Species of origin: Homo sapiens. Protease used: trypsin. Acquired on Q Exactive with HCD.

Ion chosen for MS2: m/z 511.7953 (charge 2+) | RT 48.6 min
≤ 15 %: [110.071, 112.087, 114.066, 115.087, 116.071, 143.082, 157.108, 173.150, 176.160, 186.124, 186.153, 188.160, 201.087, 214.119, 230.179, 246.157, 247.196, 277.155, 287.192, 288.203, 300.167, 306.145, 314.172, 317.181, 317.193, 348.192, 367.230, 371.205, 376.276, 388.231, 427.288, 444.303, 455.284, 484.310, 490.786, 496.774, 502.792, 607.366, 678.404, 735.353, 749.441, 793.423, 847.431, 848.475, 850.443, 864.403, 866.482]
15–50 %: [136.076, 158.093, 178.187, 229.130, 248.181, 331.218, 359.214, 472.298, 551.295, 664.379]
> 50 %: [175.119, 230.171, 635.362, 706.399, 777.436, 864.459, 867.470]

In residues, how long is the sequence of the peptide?
Residue count: 7.

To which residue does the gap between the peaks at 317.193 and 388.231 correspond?
The interval measures 71.038 and matches alanine (A), residue mass 71.037.

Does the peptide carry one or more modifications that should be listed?
Yes, the following: a TMT 6/10/11-plex tag on the N-terminus.

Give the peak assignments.
y1 = 175.119 | y2 = 246.157 | y3 = 317.193 | y4 = 388.231 | y5 = 551.295 | y6 = 664.379 | b1 = 359.214 | b2 = 472.298 | b3 = 635.362 | b4 = 706.399 | b5 = 777.436 | b6 = 848.475 | y1-H2O = 157.108 | y1-NH3 = 158.093 | y2-NH3 = 229.130 | y3-NH3 = 300.167 | y4-NH3 = 371.205 | a1 = 331.218 | a2 = 444.303 | a3 = 607.366 | a4 = 678.404 | a5 = 749.441 | p-H2O²⁺ = 502.792 | AA-CO internal = 115.087 | AA internal = 143.082 | AAA internal = 214.119 | LY internal = 277.155 | YAA internal = 306.145 | LYA internal = 348.192 | imm R-NH3 = 112.087 | imm Y = 136.076 | cleaved tag = 230.171

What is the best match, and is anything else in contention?
[+229.1629]-ELYAAAR, confident

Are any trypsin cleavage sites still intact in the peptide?
No.